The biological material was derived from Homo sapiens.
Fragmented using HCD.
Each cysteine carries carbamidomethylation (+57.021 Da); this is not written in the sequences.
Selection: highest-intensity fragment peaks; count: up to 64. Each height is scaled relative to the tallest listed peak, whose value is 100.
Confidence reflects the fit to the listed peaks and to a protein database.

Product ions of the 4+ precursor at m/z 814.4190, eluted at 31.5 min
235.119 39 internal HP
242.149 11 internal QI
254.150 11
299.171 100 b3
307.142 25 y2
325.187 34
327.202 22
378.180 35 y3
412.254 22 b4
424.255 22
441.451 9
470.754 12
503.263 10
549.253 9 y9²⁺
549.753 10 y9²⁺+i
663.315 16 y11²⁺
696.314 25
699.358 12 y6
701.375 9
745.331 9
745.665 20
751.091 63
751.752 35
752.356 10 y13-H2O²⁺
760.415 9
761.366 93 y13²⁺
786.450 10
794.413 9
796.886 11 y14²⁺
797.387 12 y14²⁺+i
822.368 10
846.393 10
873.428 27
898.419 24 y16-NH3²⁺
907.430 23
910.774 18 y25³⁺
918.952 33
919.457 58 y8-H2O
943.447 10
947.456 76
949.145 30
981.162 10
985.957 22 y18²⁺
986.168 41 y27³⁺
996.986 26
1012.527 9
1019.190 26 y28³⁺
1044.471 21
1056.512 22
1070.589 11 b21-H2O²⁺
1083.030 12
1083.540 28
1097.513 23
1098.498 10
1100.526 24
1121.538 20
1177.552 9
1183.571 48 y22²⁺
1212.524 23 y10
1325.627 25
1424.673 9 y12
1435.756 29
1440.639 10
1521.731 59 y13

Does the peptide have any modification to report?
No modification to report.

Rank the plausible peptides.
1. AQVIILNHPGQISAGYAPVLDCHTAHIACK, 99%

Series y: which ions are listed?
y2, y3, y6, y9, y10, y11, y12, y13, y14, y18, y22, y25, y27 and y28.

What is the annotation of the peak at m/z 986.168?
What appears at m/z 986.168 is y27³⁺, namely the last 27 residues (IILNHPGQISAGYAPVLDCHTAHIACK), charge 3+.

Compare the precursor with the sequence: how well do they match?
The expected m/z is 814.4195, making the error -0.6 ppm.